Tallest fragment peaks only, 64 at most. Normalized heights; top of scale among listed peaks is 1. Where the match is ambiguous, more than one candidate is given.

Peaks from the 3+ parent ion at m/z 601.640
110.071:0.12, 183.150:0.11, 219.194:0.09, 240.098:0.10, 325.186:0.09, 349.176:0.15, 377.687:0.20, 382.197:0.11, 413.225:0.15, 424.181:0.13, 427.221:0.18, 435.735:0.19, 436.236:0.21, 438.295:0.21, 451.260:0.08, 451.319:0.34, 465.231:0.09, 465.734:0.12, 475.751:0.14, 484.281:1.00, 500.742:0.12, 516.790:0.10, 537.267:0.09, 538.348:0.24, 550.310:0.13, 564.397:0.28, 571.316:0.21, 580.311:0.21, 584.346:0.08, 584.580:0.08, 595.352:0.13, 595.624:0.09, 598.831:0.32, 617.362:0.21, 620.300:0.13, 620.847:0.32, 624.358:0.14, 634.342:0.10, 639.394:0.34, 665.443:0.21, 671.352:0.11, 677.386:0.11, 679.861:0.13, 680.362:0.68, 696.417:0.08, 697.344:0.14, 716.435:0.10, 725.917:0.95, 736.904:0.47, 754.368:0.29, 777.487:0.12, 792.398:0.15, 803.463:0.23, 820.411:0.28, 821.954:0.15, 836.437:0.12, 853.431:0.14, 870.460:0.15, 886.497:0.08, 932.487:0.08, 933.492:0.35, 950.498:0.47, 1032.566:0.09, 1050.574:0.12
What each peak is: 475.751 [y8++] | 550.310 [b3+] | 580.311 [precursor-CH4SO+++] | 617.362 [y5+] | 697.344 [b4+] | 716.435 [y6+] | 754.368 [b5+] | 803.463 [y7+] | 853.431 [b6+] | 886.497 [y8-CH4SO+] | 932.487 [y8-H2O+] | 950.498 [y8+]
Candidates: {"(itraq8)-SSAM(ox)GVM(ox)SVTDILR": 0.90}
Calculated mass: 1801.9221 Da | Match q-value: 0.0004 | Source protein: Succinate-semialdehyde dehydrogenase, mitochondrial (PTTT1_LOCUS54168, A0A8J9SK76) | Protein positions: 528-541

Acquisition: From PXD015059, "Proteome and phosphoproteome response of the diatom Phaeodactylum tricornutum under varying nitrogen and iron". The material is from Phaeodactylum tricornutum. Experimental condition: material: cells. Cleaved with trypsin. What were the spectra measured on? LTQ Orbitrap Velos.